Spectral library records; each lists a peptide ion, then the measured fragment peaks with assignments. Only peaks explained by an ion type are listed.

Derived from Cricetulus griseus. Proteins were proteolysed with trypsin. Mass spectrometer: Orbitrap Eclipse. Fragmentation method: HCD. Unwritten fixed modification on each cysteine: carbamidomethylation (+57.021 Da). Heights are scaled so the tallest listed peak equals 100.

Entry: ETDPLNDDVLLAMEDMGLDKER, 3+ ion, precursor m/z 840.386
(982.448,100) (y(17)(2+)); (1294.575,93) (y(11)); (1087.525,90) (y(19)(2+)); (725.351,75) (y(19)(3+)); (1092.496,56) (y(9)); (213.087,54) (b(2)-18); (1407.660,49) (y(12)); (831.410,42) (y(7)-17); (1038.993,39) (y(18)(2+)); (1520.744,33) (y(13));
(425.166,32) (b(4)-18); (963.456,31) (y(8)); (717.395,31) (y(6)); (973.937,28) (y(17)-17(2+)); (328.114,26) (b(3)-18); (760.876,24) (y(13)(2+))
P(correct): 99%